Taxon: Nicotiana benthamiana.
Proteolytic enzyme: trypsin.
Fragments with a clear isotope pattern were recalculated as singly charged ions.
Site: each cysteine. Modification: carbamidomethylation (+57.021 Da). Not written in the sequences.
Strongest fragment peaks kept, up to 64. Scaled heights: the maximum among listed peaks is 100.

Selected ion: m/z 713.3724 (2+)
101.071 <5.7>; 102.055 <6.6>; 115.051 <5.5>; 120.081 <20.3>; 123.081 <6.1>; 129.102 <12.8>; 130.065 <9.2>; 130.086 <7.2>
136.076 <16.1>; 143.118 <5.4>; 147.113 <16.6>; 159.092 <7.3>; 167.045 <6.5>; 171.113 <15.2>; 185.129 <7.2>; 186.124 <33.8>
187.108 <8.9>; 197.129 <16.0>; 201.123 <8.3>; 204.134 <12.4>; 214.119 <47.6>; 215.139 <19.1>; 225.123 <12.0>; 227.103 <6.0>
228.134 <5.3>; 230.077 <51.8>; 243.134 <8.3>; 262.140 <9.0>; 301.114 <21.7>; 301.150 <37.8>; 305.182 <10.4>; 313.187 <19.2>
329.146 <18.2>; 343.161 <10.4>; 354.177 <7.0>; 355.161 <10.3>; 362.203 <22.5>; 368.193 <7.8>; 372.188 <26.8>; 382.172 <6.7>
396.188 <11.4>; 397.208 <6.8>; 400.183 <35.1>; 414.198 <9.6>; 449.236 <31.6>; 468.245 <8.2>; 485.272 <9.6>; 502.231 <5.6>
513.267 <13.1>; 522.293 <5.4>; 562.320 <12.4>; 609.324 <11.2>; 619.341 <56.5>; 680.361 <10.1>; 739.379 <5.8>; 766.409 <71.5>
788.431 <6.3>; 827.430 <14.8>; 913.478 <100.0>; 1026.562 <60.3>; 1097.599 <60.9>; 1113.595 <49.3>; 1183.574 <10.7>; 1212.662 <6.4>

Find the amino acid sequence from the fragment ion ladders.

Precursor m/z 713.3724 at 2+ works out to 1424.730 Da neutral mass.

The y ions, taken from the C-terminus, build up from water plus a proton (19.018):
y1 147.113: +128.095 = K
y2 204.134: +57.021 = G
y3 305.182: +101.048 = T
y4 362.203: +57.021 = G
y5 449.236: +87.033 = S
y6 562.320: +113.084 = L/I
y7 619.341: +57.021 = G
y8 766.409: +147.068 = F
y9 913.478: +147.069 = F
y10 1026.562: +113.084 = L/I
y11 1097.599: +71.037 = A
MH+ - last y ion: 328.14 = a stretch that the mass alone does not identify

The b ladder begins at 1.007 (a proton) and is read from the N-terminus:
b? 115.051: +114.044 = maybe N, or G + G
b? 230.077: +115.026 = D
b? 329.146: +99.069 = V
b? 400.183: +71.037 = A
b? 513.267: +113.084 = L/I

From these steps alone: <114.044>DVALFFGLSGTGK. Each L may be isoleucine.

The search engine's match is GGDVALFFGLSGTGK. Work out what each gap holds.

- GG: calculated 114.043, observed 114.044
Its calculated mass is 1424.730 Da, and the precursor gives 1424.730.

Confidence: 99%
Assigned peaks:
* 115.051 = b2
* 120.081 = immonium F
* 129.102 = y1-H2O
* 130.086 = y1-NH3
* 143.118 = internal VA-CO
* 147.113 = y1
* 171.113 = internal VA
* 185.129 = internal AL
* 186.124 = y2-H2O
* 187.108 = y2-NH3
* 201.123 = internal LS
* 204.134 = y2
* 230.077 = b3
* 301.150 = a4
* 305.182 = y3
* 329.146 = b4
* 343.161 = internal GDVA
* 362.203 = y4
* 372.188 = a5
* 382.172 = b5-H2O
* 400.183 = b5
* 449.236 = y5
* 485.272 = a6
* 513.267 = b6
* 562.320 = y6
* 619.341 = y7
* 766.409 = y8
* 913.478 = y9
* 1026.562 = y10
* 1097.599 = y11